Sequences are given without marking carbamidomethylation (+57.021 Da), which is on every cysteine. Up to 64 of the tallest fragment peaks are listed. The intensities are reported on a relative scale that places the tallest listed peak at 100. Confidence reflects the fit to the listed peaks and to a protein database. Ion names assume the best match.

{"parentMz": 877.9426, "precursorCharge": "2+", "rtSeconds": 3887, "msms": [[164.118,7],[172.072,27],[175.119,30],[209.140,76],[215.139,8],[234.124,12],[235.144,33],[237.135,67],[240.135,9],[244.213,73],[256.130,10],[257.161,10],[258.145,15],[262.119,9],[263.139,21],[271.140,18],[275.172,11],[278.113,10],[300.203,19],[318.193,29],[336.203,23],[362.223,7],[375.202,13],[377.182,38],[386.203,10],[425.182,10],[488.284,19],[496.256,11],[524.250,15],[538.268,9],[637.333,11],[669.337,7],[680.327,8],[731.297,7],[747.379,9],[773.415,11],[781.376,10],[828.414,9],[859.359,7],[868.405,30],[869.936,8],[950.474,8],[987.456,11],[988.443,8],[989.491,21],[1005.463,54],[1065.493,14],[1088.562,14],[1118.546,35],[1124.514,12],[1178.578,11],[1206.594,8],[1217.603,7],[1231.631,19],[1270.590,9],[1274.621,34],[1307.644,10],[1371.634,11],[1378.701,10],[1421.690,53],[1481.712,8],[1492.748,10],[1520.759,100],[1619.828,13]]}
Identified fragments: 275.172 (y2), 680.327 (y5), 781.376 (y6), 868.405 (y7), 1005.463 (y8), 1118.546 (y9), 1231.631 (y10), 1378.701 (y11), 1492.748 (y12), 828.414 (y13++), 263.139 (b2), 377.182 (b3), 524.250 (b4), 637.333 (b5), 257.161 (y2-H2O), 258.145 (y2-NH3), 386.203 (y3-H2O), 987.456 (y8-H2O), 988.443 (y8-NH3), 235.144 (a2), 496.256 (a4), 375.202 (int. NFL), 425.182 (int. YNF), 488.284 (int. NFLI), 538.268 (int. YNFL)
ID: VYNFLIHSTFEEQK - very strong, 99%
Monoisotopic mass: 1753.8675 Da; Error: +1.8 ppm; Intensity explained: 34%; Backbone bonds with an ion: 10 of 13; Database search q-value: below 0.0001; Protein match: START domain-containing protein (EHI_080260, C4M8Y1); Protein positions: 73-86; Taxon: Entamoeba histolytica; Precursor neutral mass: 1753.871 Da

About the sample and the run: Sample origin: Entamoeba histolytica HM-1:IMSS. Recorded for this sample: strain: HM-1:IMSS; material: trophozoites; genotype: empty vector (pEhEx-HA mock); treatment: DSP crosslinking; medium: BIS medium; extract: anti-HA co-immunoprecipitation eluate. The enzyme used for digestion was trypsin. Analysis was carried out on Orbitrap Fusion Lumos.